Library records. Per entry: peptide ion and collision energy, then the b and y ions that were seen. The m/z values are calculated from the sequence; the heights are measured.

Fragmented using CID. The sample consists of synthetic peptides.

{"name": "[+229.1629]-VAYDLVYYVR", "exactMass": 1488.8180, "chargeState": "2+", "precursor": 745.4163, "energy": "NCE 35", "x": [812.466,678.366,1161.594,890.518,1053.582,1090.557,1315.714,791.450,329.239,1216.645,563.339,600.314,927.493,400.276,581.301,699.382,437.251], "intensity": [100,95,53,49,34,25,24,22,19,13,11,11,11,9,9,9,4], "annotation": ["y6","b4","y9","b6","b7","y8","b9","b5","b1","b8","b3","y4","y7","b2","y9++","y5","y3"]}

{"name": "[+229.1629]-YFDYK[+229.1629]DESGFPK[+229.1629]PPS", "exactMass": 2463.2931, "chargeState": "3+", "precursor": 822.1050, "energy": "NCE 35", "x": [645.842,905.493,655.329,855.924,754.466,1083.080,710.363,782.390,1174.631,1036.541,300.155,1175.650,753.879,1045.588,657.413,393.234,958.556,588.329,963.006,1290.677,904.451,377.737,540.302,901.534,1289.657,1131.606,1419.720,1563.773], "intensity": [100,92,72,59,53,46,32,29,19,16,14,12,11,11,10,8,8,7,7,7,6,5,5,5,3,2,1,1], "annotation": ["b6++","y12++","b3","b10++","y5","b12++","b7++","b9++","y9","y14++","y3","b5","b8++","y8","y4","b1","y7","b5++","y13++","b6","b11++","y5++","b2","y6","y10","b13++","b7","b9"]}

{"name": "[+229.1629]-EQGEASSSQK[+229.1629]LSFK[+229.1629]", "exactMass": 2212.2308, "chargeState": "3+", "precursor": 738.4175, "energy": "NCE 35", "x": [928.020,610.376,723.460,745.896,863.991,802.438,919.488,673.335,770.959,376.276,845.954,359.213,648.408,691.924,487.271,523.344,835.480,540.863,1133.527,544.293,744.373,831.405,918.437,604.892,1005.469,1080.718], "intensity": [100,81,76,67,67,62,62,52,52,43,43,29,29,29,24,24,24,19,19,14,14,14,14,10,10,5], "annotation": ["y13++","y3","y4","b10++","y12++","b11++","b13++","b4","y10++","y1","b12++","b1","y7++","y8++","b2","y2","y11++","y5++","b9","b3","b5","b6","b7","y6++","b8","y5"]}

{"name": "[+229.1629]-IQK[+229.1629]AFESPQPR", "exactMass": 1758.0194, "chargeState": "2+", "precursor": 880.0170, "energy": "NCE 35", "x": [584.315,1175.719,744.435,1487.862,931.463,1262.751,497.283,828.571,860.426,708.893,1416.780,792.961,1046.676,1288.721,631.879,899.608,713.358,1584.915,343.254,471.313,588.363,644.864,272.172,523.842,680.405], "intensity": [100,97,35,23,21,21,19,19,19,18,18,15,15,15,11,11,10,10,8,6,6,6,3,3,3], "annotation": ["y5","b6","b9++","b9","y8","b7","y4","b3","y7","y10++","y10","b10++","b5","y9","b7++","b4","y6","b10","b1","b2","b6++","y9++","y2","b5++","b8++"]}

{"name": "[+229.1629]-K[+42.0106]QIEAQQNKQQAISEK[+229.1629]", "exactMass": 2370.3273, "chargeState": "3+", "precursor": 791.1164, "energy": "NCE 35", "x": [592.350,705.434,890.499,776.472,770.461,833.957,904.530,670.380,376.276,734.409,1032.589,505.318,998.537,934.015,701.896,798.439,1339.753,606.333,641.418,765.925,353.221,1097.615,1467.812,516.798,528.334,549.311,580.845,637.867,841.498,865.965,922.507], "intensity": [100,65,55,54,50,33,28,26,20,20,19,17,17,11,6,5,4,3,3,3,2,2,2,1,1,1,1,1,1,1,1], "annotation": ["y3","y4","b13++","y5","b4","b12++","y6","b9++","y1","b10++","y7","y2","b15++","b14++","y10++","b11++","b9","b8++","b3","y11++","y4++","b7","b10","y7++","b2","b7++","y8++","y9++","b5","y13++","y14++"]}

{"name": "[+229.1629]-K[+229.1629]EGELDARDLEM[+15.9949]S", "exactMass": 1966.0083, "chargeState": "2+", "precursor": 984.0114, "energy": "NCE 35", "x": [952.404,1130.646,837.377,773.492,736.909,857.972,931.490,587.428,716.471,902.535,679.396,793.451,1251.552], "intensity": [100,21,11,10,7,6,4,2,2,2,1,1,1], "annotation": ["y8","b6","y7","b3","b9++","b11++","b12++","b1","b2","b4","b8++","b10++","y11"]}

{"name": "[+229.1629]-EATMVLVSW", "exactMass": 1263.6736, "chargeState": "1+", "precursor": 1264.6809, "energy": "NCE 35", "x": [874.491,973.559,761.406,662.338,1060.591,531.298,430.250,734.391], "intensity": [100,94,81,36,31,19,8,8], "annotation": ["b6","b7","b5","b4","b8","b3","b2","y6"]}

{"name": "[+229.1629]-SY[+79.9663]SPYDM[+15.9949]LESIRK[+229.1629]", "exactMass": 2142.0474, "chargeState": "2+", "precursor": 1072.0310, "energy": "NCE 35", "x": [1121.655,732.493,376.276,1411.569,1496.798,974.620,861.536,532.377,647.264,907.380,1767.786,1236.682,645.461,913.933,560.232,884.397,1169.442,1282.526,1583.830,561.331,618.845,317.202,748.903,744.317,1611.685], "intensity": [100,36,24,18,16,13,12,10,10,9,8,7,6,5,4,4,4,4,4,3,3,2,2,1,1], "annotation": ["y7","y4","y1","b9","y10","y6","y5","y2","b3","b5","b12","y8","y3","y12++","b2","b12++","b7","b8","y11","y7++","y8++","b1","y10++","b4","b11"]}

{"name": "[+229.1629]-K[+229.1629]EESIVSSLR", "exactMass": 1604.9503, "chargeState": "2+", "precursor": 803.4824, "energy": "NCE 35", "x": [572.853,716.471,761.452,587.428,845.513,890.494,1019.537,1144.698,1431.846,616.369,659.885,1045.629], "intensity": [100,100,100,50,50,50,50,50,50,25,25,25], "annotation": ["b6++","b2","y7","b1","b3","y8","y9","b6","b9","b7++","b8++","b5"]}